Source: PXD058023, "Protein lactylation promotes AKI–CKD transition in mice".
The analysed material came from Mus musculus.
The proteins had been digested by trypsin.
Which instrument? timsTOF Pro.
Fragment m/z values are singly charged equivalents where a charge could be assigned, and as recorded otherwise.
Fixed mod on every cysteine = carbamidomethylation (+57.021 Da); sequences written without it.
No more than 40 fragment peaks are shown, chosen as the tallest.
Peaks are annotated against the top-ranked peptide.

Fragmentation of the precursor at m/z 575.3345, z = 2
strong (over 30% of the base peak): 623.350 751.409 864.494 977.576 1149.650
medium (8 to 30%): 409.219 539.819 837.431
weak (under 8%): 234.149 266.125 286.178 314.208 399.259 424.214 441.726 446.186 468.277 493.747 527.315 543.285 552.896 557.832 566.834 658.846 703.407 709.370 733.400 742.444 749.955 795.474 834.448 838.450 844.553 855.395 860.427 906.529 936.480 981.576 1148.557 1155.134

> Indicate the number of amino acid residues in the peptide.
A total of 9 residues.

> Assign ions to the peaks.
409.219  y_3 +YAR
623.350  y_4 +K[hydroxyisobutyryl]
751.409  y_5 +Q
864.494  y_6 +I
977.576  y_7 +I
539.819  y_8(2+) +T
286.178  b_3 +ATI
399.259  b_4 +I
527.315  b_5 +Q

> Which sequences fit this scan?
1. ATIIQK[hydroxyisobutyryl]YAR 90%

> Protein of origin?
Unconventional myosin-Vb (Myo5b, P21271), residues 865 to 873.